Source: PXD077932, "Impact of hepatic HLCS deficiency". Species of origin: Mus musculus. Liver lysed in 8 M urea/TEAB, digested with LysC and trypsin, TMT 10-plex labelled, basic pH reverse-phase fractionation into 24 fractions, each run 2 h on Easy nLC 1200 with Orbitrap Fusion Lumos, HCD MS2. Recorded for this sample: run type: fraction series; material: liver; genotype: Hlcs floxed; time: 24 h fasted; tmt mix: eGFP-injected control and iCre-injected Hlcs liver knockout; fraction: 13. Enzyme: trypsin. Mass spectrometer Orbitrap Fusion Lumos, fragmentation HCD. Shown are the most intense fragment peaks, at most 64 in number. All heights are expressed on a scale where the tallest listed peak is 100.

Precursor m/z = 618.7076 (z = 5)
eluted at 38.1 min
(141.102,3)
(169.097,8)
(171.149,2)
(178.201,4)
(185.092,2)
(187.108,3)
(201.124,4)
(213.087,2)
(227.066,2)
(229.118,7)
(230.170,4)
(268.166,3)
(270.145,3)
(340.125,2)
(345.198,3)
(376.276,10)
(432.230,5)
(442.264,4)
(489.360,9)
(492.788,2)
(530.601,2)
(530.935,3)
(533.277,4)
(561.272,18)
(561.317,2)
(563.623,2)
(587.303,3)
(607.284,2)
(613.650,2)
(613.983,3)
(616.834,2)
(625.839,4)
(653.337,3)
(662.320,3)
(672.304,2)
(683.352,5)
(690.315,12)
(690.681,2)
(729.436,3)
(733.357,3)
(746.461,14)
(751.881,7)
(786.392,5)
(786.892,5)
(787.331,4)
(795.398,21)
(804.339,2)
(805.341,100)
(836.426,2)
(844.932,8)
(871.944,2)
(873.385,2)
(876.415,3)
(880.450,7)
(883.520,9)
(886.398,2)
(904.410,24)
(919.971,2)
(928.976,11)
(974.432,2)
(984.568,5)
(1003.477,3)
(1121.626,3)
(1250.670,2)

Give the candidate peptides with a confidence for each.
[+229.1629]-DSEEDVVETPAVSHDEHTHQEIK[+229.1629] (almost certain)

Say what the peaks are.
int PA-CO 141.10; int PA 169.10; int VS 187.11; int VE-CO 201.12; int VE 229.12; intact tag 230.17; int PAV 268.17; int TPA 270.15; int SHD 340.13; b1 345.20; y1 376.28; b2 432.23; y5++ 442.26; y2 489.36; y6++ 492.79; y11+++ 530.60; y11+++ iso1 530.94; a3 533.28; b3 561.27; y7++ 561.32; y12+++ 563.62; y13+++ 587.30; int PAVSHD 607.28; y8-H2O++ 616.83; y8++ 625.84; y15+++ 653.34; a4 662.32; b4-H2O 672.30; y9++ 683.35; b4 690.32; y4-NH3 729.44; y4 746.46; y10++ 751.88; y11-H2O++ 786.39; y11-H2O++ iso1 786.89; b5-H2O 787.33; y11++ 795.40; b5 805.34; y12-NH3++ 836.43; y12++ 844.93; y13-NH3++ 871.94; a6 876.42; y13++ 880.45; y5 883.52; b6-H2O 886.40; b6 904.41; y14-H2O++ 919.97; y14++ 928.98; y6 984.57; b7 1003.48; y7 1121.63; y8 1250.67

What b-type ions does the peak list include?
b1, b2, b3, b4, b5, b6 and b7.

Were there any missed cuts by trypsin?
Missed sites: 0.

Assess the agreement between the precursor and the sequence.
Calculation gives m/z 618.7071, hence an error of +0.8 ppm.